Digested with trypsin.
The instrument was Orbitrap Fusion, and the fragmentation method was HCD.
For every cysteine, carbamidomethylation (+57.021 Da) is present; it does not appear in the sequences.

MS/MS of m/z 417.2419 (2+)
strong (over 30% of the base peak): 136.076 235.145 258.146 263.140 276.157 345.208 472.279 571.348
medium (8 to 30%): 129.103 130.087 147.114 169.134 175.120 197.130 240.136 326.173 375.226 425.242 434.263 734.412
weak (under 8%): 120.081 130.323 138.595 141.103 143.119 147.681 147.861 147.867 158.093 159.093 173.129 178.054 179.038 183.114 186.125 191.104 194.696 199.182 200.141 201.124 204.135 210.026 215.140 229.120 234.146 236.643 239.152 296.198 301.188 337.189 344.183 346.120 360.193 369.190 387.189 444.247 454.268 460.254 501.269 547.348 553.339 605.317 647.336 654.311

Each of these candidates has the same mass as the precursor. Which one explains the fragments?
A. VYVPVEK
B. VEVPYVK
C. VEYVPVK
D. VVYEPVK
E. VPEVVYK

A

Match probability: 99%
Peak labels: 147.114 (y1+); 276.157 (y2+); 375.226 (y3+); 472.279 (y4+); 236.643 (y4++); 571.348 (y5+); 734.412 (y6+); 263.140 (b2+); 129.103 (y1-H2O+); 130.087 (y1-NH3+); 258.146 (y2-H2O+); 454.268 (y4-H2O+); 553.339 (y5-H2O+); 235.145 (a2+); 169.134 (internal-VP-CO); 197.130 (internal-VP); 201.124 (internal-VE-CO); 229.120 (internal-VE); 296.198 (internal-VPV); 326.173 (internal-PVE); 360.193 (internal-YVP); 425.242 (internal-VPVE); 136.076 (imm(Y))